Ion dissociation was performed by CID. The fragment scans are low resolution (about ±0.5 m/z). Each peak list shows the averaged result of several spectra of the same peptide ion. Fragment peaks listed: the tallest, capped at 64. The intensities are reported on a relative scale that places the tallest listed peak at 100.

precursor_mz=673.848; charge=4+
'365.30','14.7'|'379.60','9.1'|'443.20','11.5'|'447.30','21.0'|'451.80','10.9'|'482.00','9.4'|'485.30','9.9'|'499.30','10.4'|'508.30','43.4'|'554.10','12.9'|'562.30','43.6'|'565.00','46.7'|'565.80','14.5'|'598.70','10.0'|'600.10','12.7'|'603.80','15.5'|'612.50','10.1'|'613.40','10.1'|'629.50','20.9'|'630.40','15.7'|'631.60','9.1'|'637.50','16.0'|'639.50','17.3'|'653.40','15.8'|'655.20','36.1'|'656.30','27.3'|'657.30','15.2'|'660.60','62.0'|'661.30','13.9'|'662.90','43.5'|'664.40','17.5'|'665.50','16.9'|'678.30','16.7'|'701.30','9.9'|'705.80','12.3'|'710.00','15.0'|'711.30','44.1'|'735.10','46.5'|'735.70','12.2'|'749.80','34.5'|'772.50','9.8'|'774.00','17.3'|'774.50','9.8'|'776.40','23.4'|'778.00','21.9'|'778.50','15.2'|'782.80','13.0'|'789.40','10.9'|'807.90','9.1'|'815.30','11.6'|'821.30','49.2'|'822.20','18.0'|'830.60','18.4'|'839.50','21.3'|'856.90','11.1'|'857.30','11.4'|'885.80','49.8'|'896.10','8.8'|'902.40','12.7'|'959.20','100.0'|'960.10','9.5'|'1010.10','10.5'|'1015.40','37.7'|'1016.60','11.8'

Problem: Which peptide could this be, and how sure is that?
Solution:
  AHHDITNLLLQVLDEGFLTDSQGR | 0.99

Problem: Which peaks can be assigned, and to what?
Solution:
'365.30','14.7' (none)|'379.60','9.1' (none)|'443.20','11.5' (none)|'447.30','21.0' (y4)|'451.80','10.9' (b8++)|'482.00','9.4' (none)|'485.30','9.9' (none)|'499.30','10.4' (none)|'508.30','43.4' (b9++)|'554.10','12.9' (none)|'562.30','43.6' (y5)|'565.00','46.7' (b10++)|'565.80','14.5' (none)|'598.70','10.0' (none)|'600.10','12.7' (none)|'603.80','15.5' (none)|'612.50','10.1' (none)|'613.40','10.1' (none)|'629.50','20.9' (none)|'630.40','15.7' (none)|'631.60','9.1' (none)|'637.50','16.0' (none)|'639.50','17.3' (none)|'653.40','15.8' (none)|'655.20','36.1' (none)|'656.30','27.3' (none)|'657.30','15.2' (none)|'660.60','62.0' (none)|'661.30','13.9' (none)|'662.90','43.5' (none)|'664.40','17.5' (none)|'665.50','16.9' (none)|'678.30','16.7' (b12++)|'701.30','9.9' (none)|'705.80','12.3' (none)|'710.00','15.0' (none)|'711.30','44.1' (b19+++)|'735.10','46.5' (b13++)|'735.70','12.2' (none)|'749.80','34.5' (b20+++)|'772.50','9.8' (none)|'774.00','17.3' (none)|'774.50','9.8' (none)|'776.40','23.4' (y7)|'778.00','21.9' (none)|'778.50','15.2' (none)|'782.80','13.0' (y14++)|'789.40','10.9' (b7)|'807.90','9.1' (none)|'815.30','11.6' (none)|'821.30','49.2' (b22+++)|'822.20','18.0' (none)|'830.60','18.4' (none)|'839.50','21.3' (y15++)|'856.90','11.1' (none)|'857.30','11.4' (b15++)|'885.80','49.8' (b16++)|'896.10','8.8' (y16++)|'902.40','12.7' (b8)|'959.20','100.0' (b17++)|'960.10','9.5' (none)|'1010.10','10.5' (none)|'1015.40','37.7' (b9 or b18++)|'1016.60','11.8' (none)

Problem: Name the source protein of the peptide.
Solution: Heat shock protein 78, mitochondrial (hsp78, O74402), residues 616 to 639.

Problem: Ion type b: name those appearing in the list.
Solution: b7, b8, b9, b10, b12, b13, b15, b16, b17, b19, b20 and b22.